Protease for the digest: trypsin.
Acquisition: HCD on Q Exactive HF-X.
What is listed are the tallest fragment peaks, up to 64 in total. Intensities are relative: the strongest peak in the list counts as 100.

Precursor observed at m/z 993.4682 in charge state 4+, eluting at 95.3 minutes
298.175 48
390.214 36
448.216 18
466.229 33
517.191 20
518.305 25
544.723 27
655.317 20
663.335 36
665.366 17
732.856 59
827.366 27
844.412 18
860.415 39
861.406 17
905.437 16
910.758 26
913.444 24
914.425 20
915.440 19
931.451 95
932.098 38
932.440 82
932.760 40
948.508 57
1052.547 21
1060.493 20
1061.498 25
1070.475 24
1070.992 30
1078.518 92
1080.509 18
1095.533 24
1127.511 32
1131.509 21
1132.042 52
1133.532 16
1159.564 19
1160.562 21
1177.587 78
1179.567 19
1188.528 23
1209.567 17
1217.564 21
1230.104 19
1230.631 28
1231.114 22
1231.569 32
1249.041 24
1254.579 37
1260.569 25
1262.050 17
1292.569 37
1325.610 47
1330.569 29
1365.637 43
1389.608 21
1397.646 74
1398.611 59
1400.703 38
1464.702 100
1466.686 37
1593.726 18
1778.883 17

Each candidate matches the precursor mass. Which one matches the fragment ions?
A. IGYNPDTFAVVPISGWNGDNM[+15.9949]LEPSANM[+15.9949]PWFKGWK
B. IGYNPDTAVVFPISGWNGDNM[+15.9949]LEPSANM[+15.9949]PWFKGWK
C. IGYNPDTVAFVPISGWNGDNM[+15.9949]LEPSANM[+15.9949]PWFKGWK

(C)

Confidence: 99%
Marked peaks: int. PIS at 298.175; y3 at 390.214; b4 at 448.216; y4 at 518.305; int. PISGWN at 655.317; y5 at 665.366; y12++ at 732.856; b8 at 860.415; b9-H2O at 913.444; b9-NH3 at 914.425; b9 at 931.451; y24+++ at 932.098; y24+++ M+1 at 932.440; y7 at 948.508; b10-H2O at 1060.493; b10-NH3 at 1061.498; y18++ at 1070.475; b10 at 1078.518; y8 at 1095.533; y19++ at 1127.511; b11-H2O at 1159.564; b11-NH3 at 1160.562; b11 at 1177.587; y9 at 1209.567; y21++ at 1249.041; y22-CH4SO++ at 1260.569; y22++ at 1292.569; y24-CH4SO++ at 1365.637; y24++ at 1397.646; y12-CH4SO at 1400.703; y12 at 1464.702; y13 at 1593.726